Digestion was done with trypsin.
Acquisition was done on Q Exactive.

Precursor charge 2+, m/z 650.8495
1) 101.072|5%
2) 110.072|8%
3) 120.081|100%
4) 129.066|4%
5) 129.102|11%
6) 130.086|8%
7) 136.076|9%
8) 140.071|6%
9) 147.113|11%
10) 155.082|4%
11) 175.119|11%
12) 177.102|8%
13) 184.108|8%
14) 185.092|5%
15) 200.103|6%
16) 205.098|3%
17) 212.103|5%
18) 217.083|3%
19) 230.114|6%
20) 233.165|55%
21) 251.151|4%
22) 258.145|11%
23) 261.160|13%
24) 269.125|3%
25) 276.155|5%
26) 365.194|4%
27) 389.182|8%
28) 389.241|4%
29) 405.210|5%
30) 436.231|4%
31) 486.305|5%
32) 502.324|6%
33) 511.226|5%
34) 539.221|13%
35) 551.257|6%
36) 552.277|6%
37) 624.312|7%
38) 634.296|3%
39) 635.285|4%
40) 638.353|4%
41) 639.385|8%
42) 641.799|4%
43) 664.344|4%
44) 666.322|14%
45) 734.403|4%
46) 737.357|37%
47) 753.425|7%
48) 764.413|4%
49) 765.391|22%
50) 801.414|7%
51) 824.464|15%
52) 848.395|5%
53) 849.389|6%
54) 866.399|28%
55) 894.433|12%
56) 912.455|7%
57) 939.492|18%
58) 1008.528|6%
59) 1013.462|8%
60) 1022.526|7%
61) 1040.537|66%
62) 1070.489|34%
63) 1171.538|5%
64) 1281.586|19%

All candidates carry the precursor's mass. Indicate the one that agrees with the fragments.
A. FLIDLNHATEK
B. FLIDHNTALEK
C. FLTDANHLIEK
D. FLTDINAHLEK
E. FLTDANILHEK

Final answer: C, FLTDANHLIEK.

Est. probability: 99%
Fragment assignments:
* 120.081 = immonium F
* 1040.537 = y9+
* 233.165 = a2+
* 939.492 = y8+
* 824.464 = y7+
* 261.160 = b2+
* 129.102 = y1-H2O+
* 147.113 = y1+
* 258.145 = y2-H2O+
* 110.072 = immonium H
* 130.086 = y1-NH3+
* 639.385 = y5+
* 753.425 = y6+
* 912.455 = b8+
* 1022.526 = y9-H2O+
* 502.324 = y4+
* 276.155 = y2+
* 365.194 = int. NHL
* 389.241 = y3+
* 251.151 = int. HL
* 436.231 = int. ANHL
* 217.083 = int. TD
Probably co-isolated: QTGFEANFTER, 2+, precursor 650.30. Ions: y1+ 175.119, b2+ 230.114, y3+ 405.210, y4+ 552.277, y5+ 666.322, y6+ 737.357, y7+ 866.399, y9+ 1070.489, y10+ 1171.538